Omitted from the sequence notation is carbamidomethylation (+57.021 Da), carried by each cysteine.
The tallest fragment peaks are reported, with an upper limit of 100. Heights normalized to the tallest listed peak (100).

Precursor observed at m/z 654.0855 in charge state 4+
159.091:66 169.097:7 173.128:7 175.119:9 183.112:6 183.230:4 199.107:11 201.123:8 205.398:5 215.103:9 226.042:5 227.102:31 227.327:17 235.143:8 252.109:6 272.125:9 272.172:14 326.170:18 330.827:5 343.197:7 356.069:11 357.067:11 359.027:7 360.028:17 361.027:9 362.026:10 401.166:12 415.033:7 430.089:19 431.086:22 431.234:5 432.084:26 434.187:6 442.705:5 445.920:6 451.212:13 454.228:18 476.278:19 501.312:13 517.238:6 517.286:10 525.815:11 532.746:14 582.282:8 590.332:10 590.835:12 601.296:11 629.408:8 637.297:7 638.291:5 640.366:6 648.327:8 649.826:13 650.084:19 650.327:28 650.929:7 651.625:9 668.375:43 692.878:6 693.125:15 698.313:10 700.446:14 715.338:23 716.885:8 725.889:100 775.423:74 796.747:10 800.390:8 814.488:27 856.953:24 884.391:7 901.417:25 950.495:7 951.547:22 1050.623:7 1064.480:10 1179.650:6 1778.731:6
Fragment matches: 175.119 -> y1+, 272.172 -> y2+, 501.312 -> y4+, 629.408 -> y5+, 700.446 -> y6+, 814.488 -> y7+, 951.547 -> y8+, 476.278 -> y8++, 1050.623 -> y9+, 525.815 -> y9++, 1179.650 -> y10+, 590.332 -> y10++, 668.375 -> y12++, 445.920 -> y12+++, 725.889 -> y13++, 775.423 -> y14++, 517.286 -> y14+++, 856.953 -> y15++, 227.102 -> b2+, 326.170 -> b3+, 454.228 -> b4+, 601.296 -> b5+, 715.338 -> b6+, 901.417 -> b7+, 1064.480 -> b8+, 716.885 -> y13-H2O++, 698.313 -> b6-NH3+, 884.391 -> b7-NH3+, 199.107 -> a2+, 649.826 -> precursor-NH3++++, 215.103 -> internal VD, 252.109 -> internal HN, 272.125 -> internal VDG, 401.166 -> internal DGVE, 159.091 -> imm(W), 590.835 -> y10++ isotope
Best match: PEVQFNWYVDGVEVHNAKTKPR [99%]
PTMs: none | Formula: C119H177N33O34 | Monoisotopic mass: 2612.3136 Da | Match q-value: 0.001 | Stretches of unproven order: P1-E2, G11-V12, T19-K20

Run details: The sample: material: plasma. The protein sample was treated with trypsin for digestion. Fragmentation: HCD.